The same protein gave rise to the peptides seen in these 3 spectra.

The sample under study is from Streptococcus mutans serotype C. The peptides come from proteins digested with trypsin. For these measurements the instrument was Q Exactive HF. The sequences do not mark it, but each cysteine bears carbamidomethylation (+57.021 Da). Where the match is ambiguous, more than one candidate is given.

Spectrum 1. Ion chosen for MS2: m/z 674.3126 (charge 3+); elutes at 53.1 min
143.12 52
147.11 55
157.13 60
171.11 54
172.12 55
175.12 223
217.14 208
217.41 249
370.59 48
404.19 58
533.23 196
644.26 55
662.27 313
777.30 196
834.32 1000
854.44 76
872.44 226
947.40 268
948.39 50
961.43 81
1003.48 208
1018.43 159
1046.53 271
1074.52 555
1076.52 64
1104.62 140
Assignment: LGLSRDETMAIGDEENDR
How sure: 0.99
Identified fragments:
  175.12 y1
  404.19 y3
  533.23 y4
  662.27 y5
  777.30 y6
  834.32 y7
  947.40 y8
  1018.43 y9
  171.11 b2
  872.44 b8
  1003.48 b9
  1074.52 b10
  644.26 y5-18
  854.44 b8-18
  143.12 a2
  1046.53 a10

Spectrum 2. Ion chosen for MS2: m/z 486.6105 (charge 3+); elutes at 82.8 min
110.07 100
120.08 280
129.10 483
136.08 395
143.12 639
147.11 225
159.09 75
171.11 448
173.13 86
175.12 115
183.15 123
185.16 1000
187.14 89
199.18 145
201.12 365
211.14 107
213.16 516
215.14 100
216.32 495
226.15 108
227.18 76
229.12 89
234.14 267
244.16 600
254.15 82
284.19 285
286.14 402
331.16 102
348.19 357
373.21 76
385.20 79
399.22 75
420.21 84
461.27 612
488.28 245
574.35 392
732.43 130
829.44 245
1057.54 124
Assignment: LVAVDIDGTLLNSK
How sure: 0.99
Identified fragments:
  147.11 y1
  234.14 y2
  348.19 y3
  461.27 y4
  574.35 y5
  732.43 y7
  213.16 b2
  284.19 b3
  129.10 y1-18
  331.16 y3-17
  829.44 y8-18
  1057.54 y10-18
  185.16 a2
  143.12 VA-28 internal
  171.11 VA internal
  187.14 TL-28 internal
  199.18 LL-28 internal
  201.12 DI-28 internal
  215.14 TL internal
  227.18 LL internal
  229.12 DI internal
  286.14 AVD internal
  399.22 AVDI internal

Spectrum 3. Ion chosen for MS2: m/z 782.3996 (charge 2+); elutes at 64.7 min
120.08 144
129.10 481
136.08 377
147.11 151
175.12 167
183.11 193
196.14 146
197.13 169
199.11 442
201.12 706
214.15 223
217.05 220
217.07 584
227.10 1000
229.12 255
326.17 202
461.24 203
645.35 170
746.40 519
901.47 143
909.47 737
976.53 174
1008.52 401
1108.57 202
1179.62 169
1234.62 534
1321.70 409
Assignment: EVTPEVYTAIQDAK
How sure: 0.99
Identified fragments:
  147.11 y1
  461.24 y4
  645.35 y6
  746.40 y7
  909.47 y8
  1008.52 y9
  1234.62 y11
  229.12 b2
  129.10 y1-18
  201.12 a2
  199.11 TP internal
  227.10 PE internal
  326.17 PEV internal
  136.08 imm(Y)

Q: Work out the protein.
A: Sugar-phosphatase (yidA, A0AAX1K5X3).

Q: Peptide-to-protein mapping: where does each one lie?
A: LVAVDIDGTLLNSK (5-18), EVTPEVYTAIQDAK (20-33), LGLSRDETMAIGDEENDR (207-224).

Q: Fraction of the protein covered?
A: Together they cover 46 out of 269 residues (17%).